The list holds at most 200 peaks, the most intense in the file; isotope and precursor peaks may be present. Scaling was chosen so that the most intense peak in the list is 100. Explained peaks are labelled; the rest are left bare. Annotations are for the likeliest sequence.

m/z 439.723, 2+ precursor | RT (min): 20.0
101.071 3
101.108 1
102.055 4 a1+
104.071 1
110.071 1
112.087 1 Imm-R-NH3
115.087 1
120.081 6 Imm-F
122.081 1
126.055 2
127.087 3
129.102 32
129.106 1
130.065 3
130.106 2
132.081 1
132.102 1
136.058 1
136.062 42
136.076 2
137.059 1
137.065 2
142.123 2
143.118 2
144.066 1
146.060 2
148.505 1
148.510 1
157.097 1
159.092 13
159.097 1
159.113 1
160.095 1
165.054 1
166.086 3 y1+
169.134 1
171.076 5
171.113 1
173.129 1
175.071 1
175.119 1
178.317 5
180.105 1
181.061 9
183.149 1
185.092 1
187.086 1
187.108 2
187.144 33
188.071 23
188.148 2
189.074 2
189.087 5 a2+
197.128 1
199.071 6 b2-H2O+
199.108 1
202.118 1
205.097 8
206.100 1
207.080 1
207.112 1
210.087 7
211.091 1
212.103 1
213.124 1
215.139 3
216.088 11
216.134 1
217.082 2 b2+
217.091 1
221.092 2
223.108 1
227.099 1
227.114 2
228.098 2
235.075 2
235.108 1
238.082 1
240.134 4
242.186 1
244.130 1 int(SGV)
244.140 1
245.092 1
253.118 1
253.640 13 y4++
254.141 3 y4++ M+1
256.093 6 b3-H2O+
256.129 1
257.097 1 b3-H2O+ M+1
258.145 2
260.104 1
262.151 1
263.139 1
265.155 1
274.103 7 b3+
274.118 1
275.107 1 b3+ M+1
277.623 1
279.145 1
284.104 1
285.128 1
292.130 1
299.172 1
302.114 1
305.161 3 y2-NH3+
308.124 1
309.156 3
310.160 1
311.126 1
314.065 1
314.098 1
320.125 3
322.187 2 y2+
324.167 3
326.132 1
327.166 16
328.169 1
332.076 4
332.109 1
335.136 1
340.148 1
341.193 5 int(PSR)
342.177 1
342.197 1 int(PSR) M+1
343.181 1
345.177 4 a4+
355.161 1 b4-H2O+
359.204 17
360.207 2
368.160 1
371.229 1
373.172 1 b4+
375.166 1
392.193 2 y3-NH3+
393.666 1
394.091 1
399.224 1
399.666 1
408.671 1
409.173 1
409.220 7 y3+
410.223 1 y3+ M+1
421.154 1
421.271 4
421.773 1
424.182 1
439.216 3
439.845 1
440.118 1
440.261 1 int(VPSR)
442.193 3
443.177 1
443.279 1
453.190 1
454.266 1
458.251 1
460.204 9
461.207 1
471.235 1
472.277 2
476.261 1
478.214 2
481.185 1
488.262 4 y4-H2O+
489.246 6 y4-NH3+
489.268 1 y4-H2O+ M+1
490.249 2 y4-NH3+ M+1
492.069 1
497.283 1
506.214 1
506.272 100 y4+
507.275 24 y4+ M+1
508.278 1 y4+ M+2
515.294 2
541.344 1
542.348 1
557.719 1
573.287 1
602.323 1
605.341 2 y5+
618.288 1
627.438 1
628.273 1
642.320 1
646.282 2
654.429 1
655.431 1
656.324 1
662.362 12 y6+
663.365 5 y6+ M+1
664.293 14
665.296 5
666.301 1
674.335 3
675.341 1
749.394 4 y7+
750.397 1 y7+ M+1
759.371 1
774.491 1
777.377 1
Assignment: ESGVPSRF (confident)
Modified residues: none
Theoretical neutral mass: 877.4294 Da
Matched intensity: 37%
Bond coverage: 7 of 7
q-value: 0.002
Order not fixed by the main ion series: none

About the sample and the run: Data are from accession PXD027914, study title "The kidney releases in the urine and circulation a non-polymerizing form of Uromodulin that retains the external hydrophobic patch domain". The sample is from Homo sapiens. Recorded for this sample: method: Orbitrap Fusion Lumos, chymotrypsin digest, EThcD. The sample was digested using chymotrypsin. Acquired with HCD fragmentation.